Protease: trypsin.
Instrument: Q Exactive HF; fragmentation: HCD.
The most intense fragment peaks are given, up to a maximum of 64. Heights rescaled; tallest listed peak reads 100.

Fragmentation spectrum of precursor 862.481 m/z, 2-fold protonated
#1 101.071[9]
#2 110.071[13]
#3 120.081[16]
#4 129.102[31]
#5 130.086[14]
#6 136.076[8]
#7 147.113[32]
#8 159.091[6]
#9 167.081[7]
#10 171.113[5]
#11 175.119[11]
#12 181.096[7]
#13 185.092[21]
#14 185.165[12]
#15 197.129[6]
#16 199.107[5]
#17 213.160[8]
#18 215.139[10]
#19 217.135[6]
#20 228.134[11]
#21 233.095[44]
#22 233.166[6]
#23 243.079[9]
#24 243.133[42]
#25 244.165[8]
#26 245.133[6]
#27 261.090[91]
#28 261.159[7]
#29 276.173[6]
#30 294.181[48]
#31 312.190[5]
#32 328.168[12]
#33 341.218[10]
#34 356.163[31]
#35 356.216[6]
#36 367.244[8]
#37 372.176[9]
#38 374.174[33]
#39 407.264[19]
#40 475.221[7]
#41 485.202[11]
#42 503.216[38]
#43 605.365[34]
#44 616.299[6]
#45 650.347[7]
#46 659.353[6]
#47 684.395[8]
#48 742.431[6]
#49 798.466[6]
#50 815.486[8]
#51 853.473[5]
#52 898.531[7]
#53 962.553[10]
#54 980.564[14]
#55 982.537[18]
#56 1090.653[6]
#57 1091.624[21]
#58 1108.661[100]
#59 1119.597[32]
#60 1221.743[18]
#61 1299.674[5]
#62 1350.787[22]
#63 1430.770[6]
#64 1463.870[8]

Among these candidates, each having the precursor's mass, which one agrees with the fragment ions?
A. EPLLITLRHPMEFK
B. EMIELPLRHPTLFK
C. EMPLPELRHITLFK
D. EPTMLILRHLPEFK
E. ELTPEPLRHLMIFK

Answer: B, EMIELPLRHPTLFK. Matched fragment ions of the b and y series: 3 for A, 18 for B, 7 for C, 4 for D and 6 for E.

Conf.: confident
Explained peaks: immonium H (110.071); immonium F (120.081); y1-H2O (129.102); y1-NH3 (130.086); y1 (147.113); internal PT-CO (171.113); internal PT-H2O (181.096); internal TL-H2O (197.129); internal PT (199.107); internal TL (215.139); internal MI-CO (217.135); a2 (233.095); internal LF-CO (233.166); b2-H2O (243.079); internal IE (243.133); internal MI (245.133); b2 (261.090); internal LF (261.159); y2 (294.181); internal PTL (312.190); b3-H2O (356.163); internal IEL (356.216); internal PLR (367.244); b3 (374.174); y3 (407.264); a4 (475.221); b4-H2O (485.202); b4 (503.216); y5 (605.365); b5 (616.299); b11-H2O 2+ (650.347); b11 2+ (659.353); y6 (742.431); parent-H2O 2+ (853.473); y7 (898.531); b8 (982.537); y9-H2O (1090.653); y9-NH3 (1091.624); y9 (1108.661); b9 (1119.597); y10 (1221.743); b11-H2O (1299.674); y11 (1350.787); b12 (1430.770); y12 (1463.870)